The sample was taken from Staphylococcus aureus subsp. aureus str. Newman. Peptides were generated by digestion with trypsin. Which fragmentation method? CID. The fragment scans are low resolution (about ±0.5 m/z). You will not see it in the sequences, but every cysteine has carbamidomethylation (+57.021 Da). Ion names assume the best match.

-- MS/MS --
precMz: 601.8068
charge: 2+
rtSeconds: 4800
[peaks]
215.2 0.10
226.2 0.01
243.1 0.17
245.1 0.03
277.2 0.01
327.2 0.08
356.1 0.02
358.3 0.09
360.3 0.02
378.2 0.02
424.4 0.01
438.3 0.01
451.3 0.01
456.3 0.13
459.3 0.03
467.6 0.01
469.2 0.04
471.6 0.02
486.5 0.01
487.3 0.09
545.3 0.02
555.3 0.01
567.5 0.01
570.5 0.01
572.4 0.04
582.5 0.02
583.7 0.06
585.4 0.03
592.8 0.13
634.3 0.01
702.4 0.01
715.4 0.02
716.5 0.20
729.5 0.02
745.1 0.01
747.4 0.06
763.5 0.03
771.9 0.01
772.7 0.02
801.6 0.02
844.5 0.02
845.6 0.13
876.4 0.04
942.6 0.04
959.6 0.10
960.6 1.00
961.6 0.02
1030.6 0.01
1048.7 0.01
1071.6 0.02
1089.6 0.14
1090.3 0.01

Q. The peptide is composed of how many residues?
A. The peptide is 10 residues long.

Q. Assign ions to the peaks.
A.
y3	327.2
y4	456.3
y6	716.5
y7	845.6
y8	960.6
y9	1089.6
b2	243.1
b3	358.3
b4	487.3
b6	747.4
b7	876.4
y5-H2O	585.4
y8-H2O	942.6
y9-H2O	1071.6
b4-H2O	469.2
b6-H2O	729.5
b8-H2O	959.6
a2	215.2
a4	459.3
a5	572.4
parent-H2O²⁺	592.8
y8+i	961.6

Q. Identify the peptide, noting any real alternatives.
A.
- IEDELFETAK[Label:13C(6)15N(2)] - 0.99

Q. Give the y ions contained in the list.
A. y3, y4, y6, y7, y8 and y9.

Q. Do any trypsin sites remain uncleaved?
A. No missed sites.

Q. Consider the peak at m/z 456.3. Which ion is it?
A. m/z 456.3 is y4: the last 4 residues (ETAK), charge 1+.